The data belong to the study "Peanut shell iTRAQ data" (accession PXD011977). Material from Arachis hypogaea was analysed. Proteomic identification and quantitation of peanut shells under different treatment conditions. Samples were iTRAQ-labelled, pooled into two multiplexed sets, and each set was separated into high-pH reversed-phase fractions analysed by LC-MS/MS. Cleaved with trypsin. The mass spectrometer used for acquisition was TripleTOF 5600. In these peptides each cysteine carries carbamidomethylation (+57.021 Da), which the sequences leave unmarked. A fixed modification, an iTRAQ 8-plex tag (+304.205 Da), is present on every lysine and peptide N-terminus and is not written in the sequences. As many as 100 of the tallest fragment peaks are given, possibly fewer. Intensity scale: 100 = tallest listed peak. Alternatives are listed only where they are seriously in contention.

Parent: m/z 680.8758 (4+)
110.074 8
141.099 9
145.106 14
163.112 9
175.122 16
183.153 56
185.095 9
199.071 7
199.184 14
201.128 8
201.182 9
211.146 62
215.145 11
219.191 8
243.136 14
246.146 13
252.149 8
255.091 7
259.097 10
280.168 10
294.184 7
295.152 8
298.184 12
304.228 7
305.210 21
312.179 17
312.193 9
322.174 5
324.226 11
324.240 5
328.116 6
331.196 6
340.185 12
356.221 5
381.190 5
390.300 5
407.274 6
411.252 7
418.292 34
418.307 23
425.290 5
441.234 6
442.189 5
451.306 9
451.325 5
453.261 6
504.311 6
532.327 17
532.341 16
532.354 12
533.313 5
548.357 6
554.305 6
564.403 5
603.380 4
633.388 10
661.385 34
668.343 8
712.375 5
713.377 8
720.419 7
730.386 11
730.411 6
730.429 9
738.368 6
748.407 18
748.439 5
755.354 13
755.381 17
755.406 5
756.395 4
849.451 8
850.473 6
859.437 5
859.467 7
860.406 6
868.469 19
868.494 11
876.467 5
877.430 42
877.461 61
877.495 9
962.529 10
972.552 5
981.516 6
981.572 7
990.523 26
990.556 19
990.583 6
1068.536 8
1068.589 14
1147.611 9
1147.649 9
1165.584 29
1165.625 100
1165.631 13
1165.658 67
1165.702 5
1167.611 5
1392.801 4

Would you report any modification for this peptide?
No.

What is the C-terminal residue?
R = arginine.

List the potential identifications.
1. LNESEIIEPLIPSILSNLEHR	high, 99%

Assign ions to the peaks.
m/z 110.074: imm(H)
m/z 175.122: y1
m/z 295.152: y2-NH3
m/z 312.179: y2
m/z 322.174: int IEP-H2O
m/z 324.226: int PLI
m/z 340.185: int IEP
m/z 356.221: int EII
m/z 390.300: a1
m/z 418.292: b1
m/z 532.341: b2
m/z 554.305: y4
m/z 633.388: a3
m/z 661.385: b3
m/z 668.343: y5
m/z 720.419: a4
m/z 730.411: y19+++
m/z 748.407: b4
m/z 755.381: y6
m/z 859.437: b5-H2O
m/z 868.469: y7
m/z 877.461: b5
m/z 990.556: b6
m/z 1068.589: y9
m/z 1147.611: y10-H2O
m/z 1165.631: y10

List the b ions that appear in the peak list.
b1, b2, b3, b4, b5 and b6.

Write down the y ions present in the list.
y1, y2, y4, y5, y6, y7, y9, y10 and y19.